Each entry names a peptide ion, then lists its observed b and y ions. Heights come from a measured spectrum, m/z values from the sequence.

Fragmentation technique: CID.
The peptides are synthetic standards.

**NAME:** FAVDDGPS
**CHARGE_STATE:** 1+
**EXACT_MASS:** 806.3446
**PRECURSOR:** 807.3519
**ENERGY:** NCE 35
"m/z","intensidade","atribuição"
"260.124","6","y3"
"318.181","8","b3"
"375.151","14","y4"
"433.208","29","b4"
"490.178","51","y5"
"548.235","100","b5"
"589.246","56","y6"
"605.257","81","b6"
"660.284","4","y7"
"702.309","13","b7"

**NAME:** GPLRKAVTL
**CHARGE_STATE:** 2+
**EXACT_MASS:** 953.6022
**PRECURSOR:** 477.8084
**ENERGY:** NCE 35
"m/z","intensidade","atribuição"
"155.081","3","b2"
"233.150","50","y2"
"268.166","2","b3"
"312.203","6","b6++"
"332.218","4","y3"
"361.737","46","b7++"
"400.771","2","y7++"
"403.255","57","y4"
"412.261","100","b8++"
"424.267","9","b4"
"449.298","4","y8++"
"531.350","6","y5"
"552.362","15","b5"
"623.399","27","b6"
"687.451","6","y6"
"722.467","95","b7"
"800.535","3","y7"
"823.515","2","b8"

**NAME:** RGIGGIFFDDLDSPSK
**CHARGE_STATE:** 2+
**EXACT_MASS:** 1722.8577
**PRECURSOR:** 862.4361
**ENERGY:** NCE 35
"m/z","intensidade","atribuição"
"331.198","17","y3"
"418.230","45","y4"
"441.257","2","b5"
"533.257","5","y5"
"554.341","7","b6"
"642.311","1","y11++"
"646.341","28","y6"
"697.341","2","b13++"
"701.409","9","b7"
"761.368","30","y7"
"789.383","2","b15++"
"848.478","9","b8"
"876.395","4","y8"
"963.505","42","b9"
"1023.463","5","y9"
"1078.532","56","b10"
"1170.531","5","y10"
"1191.616","10","b11"
"1306.643","100","b12"
"1340.637","2","y12"
"1393.675","36","b13"
"1397.658","2","y13"
"1567.764","2","y15"
"1577.759","4","b15"

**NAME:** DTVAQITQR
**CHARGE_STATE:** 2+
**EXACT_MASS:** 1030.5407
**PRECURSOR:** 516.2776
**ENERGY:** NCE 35
"m/z","intensidade","atribuição"
"175.119","9","y1"
"217.082","11","b2"
"303.178","28","y2"
"316.150","24","b3"
"323.188","4","y5++"
"358.706","4","y6++"
"387.187","39","b4"
"404.225","78","y3"
"408.240","49","y7++"
"458.764","3","y8++"
"628.330","37","b6"
"645.368","66","y5"
"716.405","100","y6"
"729.378","15","b7"
"815.473","22","y7"
"857.436","9","b8"

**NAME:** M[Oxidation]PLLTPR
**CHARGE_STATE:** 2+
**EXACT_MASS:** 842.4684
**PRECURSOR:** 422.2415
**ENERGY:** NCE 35
"m/z","intensidade","atribuição"
"175.119","2","y1"
"245.095","35","b2"
"272.172","30","y2"
"348.724","18","y6++"
"358.180","35","b3"
"373.219","75","y3"
"471.264","25","b4"
"486.303","100","y4"
"572.311","5","b5"
"599.388","67","y5"
"696.440","25","y6"

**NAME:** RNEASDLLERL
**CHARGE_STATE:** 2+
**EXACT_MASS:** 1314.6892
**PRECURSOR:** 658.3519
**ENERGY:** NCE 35
"m/z","intensidade","atribuição"
"271.151","10","b2"
"288.203","13","y2"
"400.194","13","b3"
"417.246","4","y3"
"471.231","4","b4"
"530.330","19","y4"
"558.263","6","b5"
"580.301","2","y10++"
"592.805","48","b10++"
"643.414","100","y5"
"673.290","88","b6"
"758.441","2","y6"
"786.374","15","b7"
"845.473","4","y7"
"899.458","15","b8"
"916.510","17","y8"
"1028.501","23","b9"
"1045.552","6","y9"
"1159.595","10","y10"

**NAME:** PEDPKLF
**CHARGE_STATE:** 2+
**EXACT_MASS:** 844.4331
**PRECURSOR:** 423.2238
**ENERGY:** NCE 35
"m/z","intensidade","atribuição"
"166.086","23","y1"
"227.103","21","b2"
"252.663","2","y4++"
"279.170","18","y2"
"284.142","3","b5++"
"310.176","2","y5++"
"340.684","33","b6++"
"342.130","97","b3"
"374.697","4","y6++"
"407.265","9","y3"
"439.182","5","b4"
"504.318","100","y4"
"567.277","27","b5"
"619.345","29","y5"
"680.361","21","b6"
"748.388","8","y6"

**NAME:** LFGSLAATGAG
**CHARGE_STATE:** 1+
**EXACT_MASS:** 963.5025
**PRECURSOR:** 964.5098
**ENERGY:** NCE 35
"m/z","intensidade","atribuição"
"405.213","1","b4"
"447.220","8","y6"
"518.297","3","b5"
"560.304","1","y7"
"589.334","12","b6"
"647.336","6","y8"
"660.372","26","b7"
"704.357","10","y9"
"761.419","28","b8"
"818.441","29","b9"
"851.426","8","y10"
"889.478","100","b10"

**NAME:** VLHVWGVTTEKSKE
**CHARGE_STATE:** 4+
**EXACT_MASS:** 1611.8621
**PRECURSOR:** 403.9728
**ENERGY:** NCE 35
"m/z","intensidade","atribuição"
"148.060","1","y1"
"318.187","6","b5++"
"346.698","2","b6++"
"350.219","6","b3"
"361.190","1","y6++"
"363.187","1","y3"
"388.868","6","y10+++"
"396.232","2","b7++"
"411.714","4","y7++"
"421.891","3","y11+++"
"461.248","3","y8++"
"467.577","20","y12+++"
"489.759","25","y9++"
"491.282","6","y4"
"505.272","100","y13+++"
"582.798","8","y10++"
"632.333","5","y11++"
"692.388","2","b6"

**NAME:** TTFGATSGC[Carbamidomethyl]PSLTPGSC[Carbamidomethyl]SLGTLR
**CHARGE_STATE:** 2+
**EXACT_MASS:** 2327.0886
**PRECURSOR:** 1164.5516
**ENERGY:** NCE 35
"m/z","intensidade","atribuição"
"446.272","3","y4"
"559.356","1","y5"
"574.790","2","y11++"
"646.388","1","y6"
"806.419","3","y7"
"831.901","3","y16++"
"883.361","8","b9"
"893.451","2","y8"
"925.940","2","y18++"
"950.472","4","y9"
"980.414","1","b10"
"989.970","2","y20++"
"1047.525","100","y10"
"1063.504","12","y21++"
"1067.446","6","b11"
"1148.573","58","y11"
"1180.530","9","b12"
"1261.657","5","y12"
"1281.578","23","b13"
"1445.742","45","y14"
"1522.684","1","b16"
"1605.772","6","y15"
"1662.794","7","y16"
"1749.826","4","y17"
"1850.874","3","y18"
"1882.831","6","b19"
"1921.911","1","y19"
"1939.852","1","b20"

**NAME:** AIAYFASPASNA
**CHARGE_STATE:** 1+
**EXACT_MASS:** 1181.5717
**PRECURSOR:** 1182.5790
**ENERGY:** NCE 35
"m/z","intensidade","atribuição"
"459.220","100","y5"
"546.252","79","y6"
"566.297","13","b5"
"617.289","28","y7"
"637.334","16","b6"
"724.366","48","b7"
"764.357","39","y8"
"821.419","9","b8"
"892.456","65","b9"
"927.421","79","y9"
"979.488","75","b10"
"998.458","31","y10"
"1093.531","92","b11"
"1111.542","6","y11"

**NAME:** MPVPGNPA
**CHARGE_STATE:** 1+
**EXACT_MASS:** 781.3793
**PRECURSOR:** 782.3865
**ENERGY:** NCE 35
"m/z","intensidade","atribuição"
"301.151","2","y3"
"328.169","4","b3"
"425.222","1","b4"
"455.225","100","y5"
"482.243","2","b5"
"554.293","10","y6"
"596.286","45","b6"
"651.346","3","y7"
"693.339","3","b7"

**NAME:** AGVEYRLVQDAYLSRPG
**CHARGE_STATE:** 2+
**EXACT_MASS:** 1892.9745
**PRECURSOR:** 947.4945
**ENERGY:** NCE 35
"m/z","intensidade","atribuição"
"416.225","2","y4"
"503.751","1","y9++"
"520.240","2","b5"
"529.309","4","y5"
"566.293","2","b10++"
"601.812","3","b11++"
"609.828","1","y11++"
"676.341","5","b6"
"683.344","6","b12++"
"687.878","1","y12++"
"692.373","4","y6"
"763.410","100","y7"
"769.410","52","y13++"
"783.402","3","b14++"
"789.425","3","b7"
"833.931","2","y14++"
"861.452","50","b15++"
"878.437","9","y8"
"883.465","8","y15++"
"888.494","5","b8"
"909.979","8","b16++"
"911.976","3","y16++"
"1006.495","8","y9"
"1016.552","6","b9"
"1105.564","8","y10"
"1131.579","99","b10"
"1202.616","7","b11"
"1218.648","13","y11"
"1365.680","9","b12"
"1478.764","7","b13"
"1565.796","2","b14"

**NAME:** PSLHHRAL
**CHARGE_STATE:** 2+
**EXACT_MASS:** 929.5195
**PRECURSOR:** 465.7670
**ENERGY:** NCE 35
"m/z","intensidade","atribuição"
"185.092","8","b2"
"248.653","2","y4++"
"298.176","5","b3"
"317.183","42","y5++"
"359.240","28","y3"
"364.701","23","b6++"
"373.725","38","y6++"
"400.220","44","b7++"
"417.241","57","y7++"
"435.235","26","b4"
"496.299","100","y4"
"572.294","11","b5"
"633.358","70","y5"
"746.442","14","y6"
"833.474","8","y7"